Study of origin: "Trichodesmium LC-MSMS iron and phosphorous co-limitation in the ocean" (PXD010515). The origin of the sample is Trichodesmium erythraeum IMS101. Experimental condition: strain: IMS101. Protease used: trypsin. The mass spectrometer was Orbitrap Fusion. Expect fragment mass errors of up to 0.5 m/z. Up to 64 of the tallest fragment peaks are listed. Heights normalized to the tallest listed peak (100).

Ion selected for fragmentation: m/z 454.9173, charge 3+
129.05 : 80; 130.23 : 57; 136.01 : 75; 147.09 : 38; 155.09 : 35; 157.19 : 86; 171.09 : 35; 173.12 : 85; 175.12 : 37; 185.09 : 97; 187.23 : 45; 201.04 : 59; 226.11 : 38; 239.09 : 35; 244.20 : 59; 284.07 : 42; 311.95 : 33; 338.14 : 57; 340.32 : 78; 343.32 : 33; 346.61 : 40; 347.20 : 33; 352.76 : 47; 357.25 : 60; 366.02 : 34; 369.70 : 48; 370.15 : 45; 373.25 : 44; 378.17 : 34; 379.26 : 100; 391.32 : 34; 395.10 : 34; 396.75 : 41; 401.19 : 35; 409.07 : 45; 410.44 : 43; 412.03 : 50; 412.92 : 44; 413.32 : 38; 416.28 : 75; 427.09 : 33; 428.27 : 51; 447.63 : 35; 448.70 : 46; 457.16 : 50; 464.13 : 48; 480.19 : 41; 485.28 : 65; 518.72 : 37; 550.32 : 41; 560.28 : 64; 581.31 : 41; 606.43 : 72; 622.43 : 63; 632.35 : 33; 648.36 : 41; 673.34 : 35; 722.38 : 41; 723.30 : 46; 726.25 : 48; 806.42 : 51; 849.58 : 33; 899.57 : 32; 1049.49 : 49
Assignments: 147.09 (y1), 244.20 (y2), 428.27 (y4), 485.28 (y5), 622.43 (y6), 396.75 (y8++), 1049.49 (y11), 185.09 (b2), 560.28 (b12++), 129.05 (y1-H2O), 226.11 (y2-H2O), 157.19 (a2)
Interpretation: LAEAEGAVHGIAPK 0.99
PTMs: none | Theoretical neutral mass: 1361.7303 Da | Share of listed intensity explained: 23% | Cleavages seen: 8 of 13 | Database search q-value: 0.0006 | Measured neutral mass: 1361.730 Da | Residues whose order the peaks leave open: L1-A2, A4-G6, A7-V8, I11-A12